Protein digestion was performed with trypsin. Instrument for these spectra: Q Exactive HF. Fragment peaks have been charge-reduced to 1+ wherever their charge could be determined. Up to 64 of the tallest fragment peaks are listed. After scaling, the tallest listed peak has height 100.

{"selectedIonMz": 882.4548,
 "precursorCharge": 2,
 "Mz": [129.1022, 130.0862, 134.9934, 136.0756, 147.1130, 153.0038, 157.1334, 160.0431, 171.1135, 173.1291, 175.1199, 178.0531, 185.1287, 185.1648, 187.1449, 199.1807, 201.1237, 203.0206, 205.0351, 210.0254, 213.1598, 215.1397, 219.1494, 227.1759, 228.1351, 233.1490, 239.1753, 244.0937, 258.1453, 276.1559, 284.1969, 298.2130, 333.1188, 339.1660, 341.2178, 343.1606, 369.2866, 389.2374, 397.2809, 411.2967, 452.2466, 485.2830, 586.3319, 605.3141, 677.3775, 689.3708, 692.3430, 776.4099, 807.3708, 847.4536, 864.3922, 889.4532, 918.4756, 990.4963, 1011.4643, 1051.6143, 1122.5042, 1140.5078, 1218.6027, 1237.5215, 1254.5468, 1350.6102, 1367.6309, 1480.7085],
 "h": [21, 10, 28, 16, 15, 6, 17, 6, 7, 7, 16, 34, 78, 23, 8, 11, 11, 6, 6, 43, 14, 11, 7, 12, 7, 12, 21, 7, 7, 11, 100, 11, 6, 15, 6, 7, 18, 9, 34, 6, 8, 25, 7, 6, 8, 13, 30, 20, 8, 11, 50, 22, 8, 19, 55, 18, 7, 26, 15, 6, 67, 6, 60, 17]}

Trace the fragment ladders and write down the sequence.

The uncharged mass of the precursor at m/z 882.4548 (2+) is 1762.895 Da.

y ladder as read from the C-terminus, with water plus a proton (19.018) as the base:
y1 147.1130: +128.0952 = K
y2 276.1559: +129.0429 = E
y3 389.2374: +113.0815 = L/I
y5 605.3141: +216.0767 = a gap that fits C + L/I, or D + T, or E + S (order open)
y6 692.3430: +87.0289 = S
y7 807.3708: +115.0278 = D
y8 864.3922: +57.0214 = G
y9 1011.4643: +147.0721 = F
y10 1140.5078: +129.0435 = E
y11 1254.5468: +114.0390 = N
y12 1367.6309: +113.0841 = L/I
y13 1480.7085: +113.0776 = L/I
Subtracting the last y ion from MH+: 283.19 = unidentified residues

Reading the b ions from the N-terminus, with a proton (1.007) as the start:
b2 185.1287: +184.1214 = a gap that fits A + L/I (order open)
b3 284.1969: +99.0682 = V
b4 397.2809: +113.0840 = L/I

What the steps support is (184.1214 Da)VLLNEFGDS(216.0767 Da)LEK; they leave the rest open. Mass does not tell L from I, so L stands for either.

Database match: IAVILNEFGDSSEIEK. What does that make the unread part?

Gap 184.1214 -> IA (184.121)
Gap 216.0767 -> SE (216.075)
The peptide's calculated mass is 1762.899 Da.

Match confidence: 99%
Peak labels: y1 (147.1130) | y2 (276.1559) | y3 (389.2374) | y5 (605.3141) | y6 (692.3430) | y7 (807.3708) | y8 (864.3922) | y9 (1011.4643) | y10 (1140.5078) | y11 (1254.5468) | y12 (1367.6309) | y13 (1480.7085) | b2 (185.1287) | b3 (284.1969) | b4 (397.2809) | y1-H2O (129.1022) | y1-NH3 (130.0862) | y2-H2O (258.1453) | y10-H2O (1122.5042) | y11-NH3 (1237.5215) | y12-NH3 (1350.6102) | a2 (157.1334) | a4 (369.2866) | AV internal (171.1135) | VI-CO internal (185.1648) | IL-CO internal (199.1807) | VI internal (213.1598) | IL internal (227.1759) | LN internal (228.1351) | NE internal (244.0937) | ILN internal (341.2178)